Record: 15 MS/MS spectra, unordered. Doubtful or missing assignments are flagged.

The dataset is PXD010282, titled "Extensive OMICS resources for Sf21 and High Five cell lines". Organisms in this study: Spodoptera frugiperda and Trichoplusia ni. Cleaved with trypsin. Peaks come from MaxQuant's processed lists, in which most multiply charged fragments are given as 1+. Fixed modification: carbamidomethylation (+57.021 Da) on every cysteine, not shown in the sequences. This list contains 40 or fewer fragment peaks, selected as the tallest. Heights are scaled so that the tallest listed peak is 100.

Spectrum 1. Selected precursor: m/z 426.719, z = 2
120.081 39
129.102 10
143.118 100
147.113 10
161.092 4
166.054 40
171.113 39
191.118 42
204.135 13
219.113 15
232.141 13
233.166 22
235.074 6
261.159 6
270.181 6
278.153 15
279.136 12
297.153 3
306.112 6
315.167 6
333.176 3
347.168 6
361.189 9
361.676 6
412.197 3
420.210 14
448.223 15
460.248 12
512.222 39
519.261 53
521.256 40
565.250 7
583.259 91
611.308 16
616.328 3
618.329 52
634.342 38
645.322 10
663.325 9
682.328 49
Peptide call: GLVASM[+15.9949]MK
Conf.: fair, 80%
Peak annotations:
120.081 39 none
129.102 10 y1-H2O
143.118 100 a2
147.113 10 y1
161.092 4 none
166.054 40 none
171.113 39 b2
191.118 42 none
204.135 13 none
219.113 15 none
232.141 13 none
233.166 22 none
235.074 6 int(SM[+15.9949])
261.159 6 none
270.181 6 b3
278.153 15 y2
279.136 12 none
297.153 3 none
306.112 6 int(ASM[+15.9949])
315.167 6 none
333.176 3 none
347.168 6 none
361.189 9 y3-CH4SO
361.676 6 none
412.197 3 none
420.210 14 none
448.223 15 y4-CH4SO
460.248 12 none
512.222 39 y4
519.261 53 y5-CH4SO
521.256 40 none
565.250 7 y5-H2O
583.259 91 y5
611.308 16 none
616.328 3 none
618.329 52 y6-CH4SO
634.342 38 none
645.322 10 none
663.325 9 none
682.328 49 y6

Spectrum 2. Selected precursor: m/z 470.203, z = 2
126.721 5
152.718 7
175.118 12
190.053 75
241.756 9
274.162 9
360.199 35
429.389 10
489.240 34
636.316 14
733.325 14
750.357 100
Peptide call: [+42.0106]-M[+15.9949]NFEANR
Conf.: good, 95%
Formula: C38H58N12O14S
Peak annotations:
126.721 5 none
152.718 7 none
175.118 12 y1
190.053 75 b1
241.756 9 none
274.162 9 none
360.199 35 y3
429.389 10 none
489.240 34 y4
636.316 14 y5
733.325 14 y6-NH3
750.357 100 y6

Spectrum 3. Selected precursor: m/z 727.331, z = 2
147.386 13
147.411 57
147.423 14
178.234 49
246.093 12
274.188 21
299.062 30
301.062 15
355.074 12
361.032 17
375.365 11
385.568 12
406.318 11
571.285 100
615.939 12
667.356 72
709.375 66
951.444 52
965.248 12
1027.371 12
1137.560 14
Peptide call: none found

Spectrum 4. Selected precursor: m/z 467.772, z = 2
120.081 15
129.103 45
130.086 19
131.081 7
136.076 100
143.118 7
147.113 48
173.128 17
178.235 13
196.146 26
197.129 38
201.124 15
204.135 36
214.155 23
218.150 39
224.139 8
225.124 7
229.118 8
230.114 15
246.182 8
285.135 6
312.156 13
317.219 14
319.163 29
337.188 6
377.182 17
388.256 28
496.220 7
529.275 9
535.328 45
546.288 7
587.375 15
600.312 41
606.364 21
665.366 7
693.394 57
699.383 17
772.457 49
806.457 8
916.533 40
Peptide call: QLSAFAVAK
Conf.: firm, 99%
Formula: C43H71N11O12
Peak annotations:
120.081 15 F immonium
129.103 45 y1-H2O
130.086 19 y1-NH3
131.081 7 none
136.076 100 none
143.118 7 none
147.113 48 y1
173.128 17 none
178.235 13 none
196.146 26 none
197.129 38 none
201.124 15 y2-NH3
204.135 36 none
214.155 23 a2
218.150 39 y2
224.139 8 b2-H2O
225.124 7 b2-NH3
229.118 8 none
230.114 15 none
246.182 8 none
285.135 6 none
312.156 13 b3-NH3
317.219 14 y3
319.163 29 none
337.188 6 none
377.182 17 int(SAFA)
388.256 28 y4
496.220 7 none
529.275 9 b5-H2O
535.328 45 y5
546.288 7 none
587.375 15 none
600.312 41 b6-H2O
606.364 21 y6
665.366 7 none
693.394 57 y7
699.383 17 b7-H2O
772.457 49 none
806.457 8 none
916.533 40 none

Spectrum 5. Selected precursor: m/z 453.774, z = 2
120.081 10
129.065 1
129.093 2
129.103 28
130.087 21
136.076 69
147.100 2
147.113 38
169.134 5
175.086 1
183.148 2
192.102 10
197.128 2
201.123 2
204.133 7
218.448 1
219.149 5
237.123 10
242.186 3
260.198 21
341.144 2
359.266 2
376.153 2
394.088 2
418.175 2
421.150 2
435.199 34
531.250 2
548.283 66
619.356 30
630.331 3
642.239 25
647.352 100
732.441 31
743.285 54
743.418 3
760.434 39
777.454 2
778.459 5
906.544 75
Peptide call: unidentified

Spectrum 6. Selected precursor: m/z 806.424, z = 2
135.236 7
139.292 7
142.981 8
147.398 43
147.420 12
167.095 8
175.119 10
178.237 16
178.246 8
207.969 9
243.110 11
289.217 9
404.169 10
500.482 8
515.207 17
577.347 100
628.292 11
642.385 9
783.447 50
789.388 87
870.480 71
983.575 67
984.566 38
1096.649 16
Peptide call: no confident match

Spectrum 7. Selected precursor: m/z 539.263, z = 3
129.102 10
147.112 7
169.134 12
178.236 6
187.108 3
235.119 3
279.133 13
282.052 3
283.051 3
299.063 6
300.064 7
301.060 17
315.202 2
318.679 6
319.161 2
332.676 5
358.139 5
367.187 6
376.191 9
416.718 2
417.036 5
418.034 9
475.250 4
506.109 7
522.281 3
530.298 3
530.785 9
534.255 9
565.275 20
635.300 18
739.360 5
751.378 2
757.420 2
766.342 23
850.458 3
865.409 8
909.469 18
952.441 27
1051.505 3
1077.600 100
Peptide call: unassigned

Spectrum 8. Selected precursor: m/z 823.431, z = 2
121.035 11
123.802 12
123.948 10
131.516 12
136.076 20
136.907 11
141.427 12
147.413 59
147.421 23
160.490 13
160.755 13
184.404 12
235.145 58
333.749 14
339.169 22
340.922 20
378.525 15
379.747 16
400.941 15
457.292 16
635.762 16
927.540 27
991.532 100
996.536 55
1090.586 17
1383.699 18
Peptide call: unknown

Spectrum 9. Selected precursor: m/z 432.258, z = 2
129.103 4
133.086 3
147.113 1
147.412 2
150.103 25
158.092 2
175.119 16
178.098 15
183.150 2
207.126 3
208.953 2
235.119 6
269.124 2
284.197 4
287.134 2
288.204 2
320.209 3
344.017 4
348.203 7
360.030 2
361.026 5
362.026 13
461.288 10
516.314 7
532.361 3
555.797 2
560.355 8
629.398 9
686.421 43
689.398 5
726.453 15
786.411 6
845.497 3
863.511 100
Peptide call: HPIILDR
Conf.: good, 85%
Formula: C39H66N12O10
Peak annotations:
129.103 4 none
133.086 3 none
147.113 1 none
147.412 2 none
150.103 25 none
158.092 2 y1-NH3
175.119 16 y1
178.098 15 none
183.150 2 none
207.126 3 a2
208.953 2 none
235.119 6 b2
269.124 2 none
284.197 4 none
287.134 2 none
288.204 2 none
320.209 3 a3
344.017 4 none
348.203 7 b3
360.030 2 none
361.026 5 none
362.026 13 none
461.288 10 b4
516.314 7 y4
532.361 3 none
555.797 2 none
560.355 8 none
629.398 9 y5
686.421 43 none
689.398 5 b6
726.453 15 y6
786.411 6 none
845.497 3 none
863.511 100 prec

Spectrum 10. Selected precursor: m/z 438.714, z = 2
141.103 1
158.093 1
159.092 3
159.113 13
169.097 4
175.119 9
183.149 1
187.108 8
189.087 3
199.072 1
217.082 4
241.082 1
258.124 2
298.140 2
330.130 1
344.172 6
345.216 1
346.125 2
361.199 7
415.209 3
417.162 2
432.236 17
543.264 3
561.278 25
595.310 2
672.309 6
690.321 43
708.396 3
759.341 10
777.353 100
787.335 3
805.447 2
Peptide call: VSEEAWR
Conf.: firm, 99%
Formula: C38H57N11O13
Peak annotations:
141.103 1 none
158.093 1 y1-NH3
159.092 3 W immonium
159.113 13 a2
169.097 4 b2-H2O
175.119 9 y1
183.149 1 none
187.108 8 b2
189.087 3 int(SE-CO)
199.072 1 int(SE-H2O)
217.082 4 int(SE)
241.082 1 none
258.124 2 int(AW)
298.140 2 b3-H2O
330.130 1 int(EEA)
344.172 6 y2-NH3
345.216 1 none
346.125 2 int(SEE)
361.199 7 y2
415.209 3 y3-NH3
417.162 2 int(SEEA)
432.236 17 y3
543.264 3 y4-H2O
561.278 25 y4
595.310 2 none
672.309 6 y5-H2O
690.321 43 y5
708.396 3 none
759.341 10 y6-H2O
777.353 100 y6
787.335 3 none
805.447 2 none

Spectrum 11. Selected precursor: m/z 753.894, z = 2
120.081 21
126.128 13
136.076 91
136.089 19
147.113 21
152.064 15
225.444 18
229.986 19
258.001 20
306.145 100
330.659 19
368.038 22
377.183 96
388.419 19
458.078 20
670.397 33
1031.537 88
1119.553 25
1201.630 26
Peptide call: unassigned

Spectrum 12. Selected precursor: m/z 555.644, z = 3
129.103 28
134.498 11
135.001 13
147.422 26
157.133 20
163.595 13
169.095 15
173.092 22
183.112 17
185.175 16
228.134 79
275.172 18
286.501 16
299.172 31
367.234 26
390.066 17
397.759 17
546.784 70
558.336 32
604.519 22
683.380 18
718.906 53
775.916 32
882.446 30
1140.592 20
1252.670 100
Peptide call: unidentified

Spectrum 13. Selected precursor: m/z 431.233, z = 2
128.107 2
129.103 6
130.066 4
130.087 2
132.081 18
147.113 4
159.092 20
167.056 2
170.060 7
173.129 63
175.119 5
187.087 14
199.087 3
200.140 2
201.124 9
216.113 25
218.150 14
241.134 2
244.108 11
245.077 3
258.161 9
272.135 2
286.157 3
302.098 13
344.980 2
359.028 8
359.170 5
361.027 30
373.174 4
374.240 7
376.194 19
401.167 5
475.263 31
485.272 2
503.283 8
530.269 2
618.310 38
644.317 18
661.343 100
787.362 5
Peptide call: TVWVSNR
Conf.: fair, 70%
Peak annotations:
128.107 2 none
129.103 6 none
130.066 4 none
130.087 2 none
132.081 18 none
147.113 4 none
159.092 20 W immonium
167.056 2 none
170.060 7 none
173.129 63 a2
175.119 5 y1
187.087 14 none
199.087 3 none
200.140 2 none
201.124 9 b2
216.113 25 none
218.150 14 none
241.134 2 none
244.108 11 none
245.077 3 none
258.161 9 int(VW-CO)
272.135 2 y2-NH3
286.157 3 int(VW)
302.098 13 none
344.980 2 none
359.028 8 none
359.170 5 y3-NH3
361.027 30 none
373.174 4 none
374.240 7 none
376.194 19 y3
401.167 5 none
475.263 31 y4
485.272 2 none
503.283 8 none
530.269 2 none
618.310 38 none
644.317 18 y5-NH3
661.343 100 y5
787.362 5 none

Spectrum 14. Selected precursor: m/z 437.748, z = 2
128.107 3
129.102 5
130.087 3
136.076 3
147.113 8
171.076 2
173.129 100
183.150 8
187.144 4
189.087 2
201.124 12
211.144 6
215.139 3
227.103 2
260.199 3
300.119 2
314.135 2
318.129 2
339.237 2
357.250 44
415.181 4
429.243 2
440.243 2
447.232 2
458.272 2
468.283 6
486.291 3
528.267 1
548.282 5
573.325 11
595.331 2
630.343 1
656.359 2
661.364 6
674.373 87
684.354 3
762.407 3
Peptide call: SITSEPIK
Conf.: firm, 98%
Formula: C38H67N9O14
Peak annotations:
128.107 3 none
129.102 5 y1-H2O
130.087 3 y1-NH3
136.076 3 none
147.113 8 y1
171.076 2 int(TS-H2O)
173.129 100 a2
183.150 8 int(PI-CO)
187.144 4 int(IT-CO)
189.087 2 int(TS)
201.124 12 b2
211.144 6 int(PI)
215.139 3 int(IT)
227.103 2 int(EP)
260.199 3 y2
300.119 2 int(TSE-H2O)
314.135 2 int(SEP)
318.129 2 int(TSE)
339.237 2 y3-H2O
357.250 44 y3
415.181 4 int(TSEP)
429.243 2 none
440.243 2 none
447.232 2 none
458.272 2 none
468.283 6 y4-H2O
486.291 3 y4
528.267 1 none
548.282 5 none
573.325 11 y5
595.331 2 none
630.343 1 none
656.359 2 y6-H2O
661.364 6 none
674.373 87 y6
684.354 3 none
762.407 3 none

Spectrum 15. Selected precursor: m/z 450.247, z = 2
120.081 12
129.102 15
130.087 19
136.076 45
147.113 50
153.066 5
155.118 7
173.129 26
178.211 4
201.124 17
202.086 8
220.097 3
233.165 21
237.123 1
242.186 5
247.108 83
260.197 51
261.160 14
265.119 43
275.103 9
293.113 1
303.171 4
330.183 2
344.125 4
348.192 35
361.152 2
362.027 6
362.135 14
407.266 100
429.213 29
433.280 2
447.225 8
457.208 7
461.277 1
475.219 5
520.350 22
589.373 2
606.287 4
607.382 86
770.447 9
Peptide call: EYSIFLK
Conf.: firm, 98%
Formula: C44H66N8O12
Peak annotations:
120.081 12 F immonium
129.102 15 y1-H2O
130.087 19 y1-NH3
136.076 45 Y immonium
147.113 50 y1
153.066 5 none
155.118 7 none
173.129 26 int(SI-CO)
178.211 4 none
201.124 17 int(SI)
202.086 8 none
220.097 3 none
233.165 21 int(IF-CO)
237.123 1 none
242.186 5 y2-H2O
247.108 83 none
260.197 51 y2
261.160 14 int(IF)
265.119 43 a2
275.103 9 b2-H2O
293.113 1 b2
303.171 4 none
330.183 2 int(SIF-H2O)
344.125 4 none
348.192 35 int(SIF)
361.152 2 none
362.027 6 none
362.135 14 b3-H2O
407.266 100 y3
429.213 29 none
433.280 2 none
447.225 8 none
457.208 7 none
461.277 1 int(SIFL)
475.219 5 b4-H2O
520.350 22 y4
589.373 2 y5-H2O
606.287 4 none
607.382 86 y5
770.447 9 y6